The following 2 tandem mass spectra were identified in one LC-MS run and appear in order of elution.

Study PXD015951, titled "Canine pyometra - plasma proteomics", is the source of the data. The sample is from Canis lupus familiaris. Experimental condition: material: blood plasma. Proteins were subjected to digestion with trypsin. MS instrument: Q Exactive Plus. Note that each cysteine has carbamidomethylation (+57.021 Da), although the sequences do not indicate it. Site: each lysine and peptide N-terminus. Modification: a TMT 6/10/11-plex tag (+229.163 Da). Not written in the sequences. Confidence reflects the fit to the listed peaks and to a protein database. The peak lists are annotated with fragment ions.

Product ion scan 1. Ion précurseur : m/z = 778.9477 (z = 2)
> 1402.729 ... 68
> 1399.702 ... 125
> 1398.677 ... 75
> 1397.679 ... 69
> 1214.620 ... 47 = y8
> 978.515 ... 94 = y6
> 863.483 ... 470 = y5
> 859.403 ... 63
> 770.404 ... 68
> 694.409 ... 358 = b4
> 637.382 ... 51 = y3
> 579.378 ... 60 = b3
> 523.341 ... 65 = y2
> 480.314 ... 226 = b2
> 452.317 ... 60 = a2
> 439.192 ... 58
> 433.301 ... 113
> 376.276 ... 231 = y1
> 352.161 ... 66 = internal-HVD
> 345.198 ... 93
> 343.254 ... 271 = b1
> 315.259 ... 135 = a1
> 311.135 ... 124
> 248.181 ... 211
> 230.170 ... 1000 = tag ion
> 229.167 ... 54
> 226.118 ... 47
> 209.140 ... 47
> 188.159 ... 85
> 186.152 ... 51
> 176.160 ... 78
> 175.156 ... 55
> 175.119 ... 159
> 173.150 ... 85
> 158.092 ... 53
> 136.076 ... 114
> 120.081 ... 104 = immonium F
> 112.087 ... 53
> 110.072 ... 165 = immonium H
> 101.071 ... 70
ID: LHVDPENFK
Probability correct: 99%
Precursor error: +2.8 ppm; Explained intensity: 63%; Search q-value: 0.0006; Measured neutral mass: 1555.881 Da

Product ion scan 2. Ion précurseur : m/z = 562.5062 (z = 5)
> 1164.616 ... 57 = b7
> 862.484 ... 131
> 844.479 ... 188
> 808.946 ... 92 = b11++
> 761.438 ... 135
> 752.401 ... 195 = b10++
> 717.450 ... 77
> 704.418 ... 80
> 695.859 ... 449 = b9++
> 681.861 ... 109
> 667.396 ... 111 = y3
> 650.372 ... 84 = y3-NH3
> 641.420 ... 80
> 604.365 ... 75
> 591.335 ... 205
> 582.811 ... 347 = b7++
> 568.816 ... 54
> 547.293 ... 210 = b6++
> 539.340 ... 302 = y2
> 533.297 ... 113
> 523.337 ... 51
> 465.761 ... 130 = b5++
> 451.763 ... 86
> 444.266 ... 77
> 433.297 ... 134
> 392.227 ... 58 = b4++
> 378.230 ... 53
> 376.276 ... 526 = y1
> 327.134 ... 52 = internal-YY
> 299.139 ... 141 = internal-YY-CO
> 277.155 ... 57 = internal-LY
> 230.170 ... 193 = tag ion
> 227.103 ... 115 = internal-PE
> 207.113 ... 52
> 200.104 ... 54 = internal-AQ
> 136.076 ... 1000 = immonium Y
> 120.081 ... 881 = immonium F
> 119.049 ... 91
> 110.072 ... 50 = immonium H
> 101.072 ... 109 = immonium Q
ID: RHPYFYAPELLYYAQQYK
Probability correct: 99%
Precursor error: +3.7 ppm; Explained intensity: 74%; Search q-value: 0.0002; Taxon: Canis lupus; Measured neutral mass: 2807.495 Da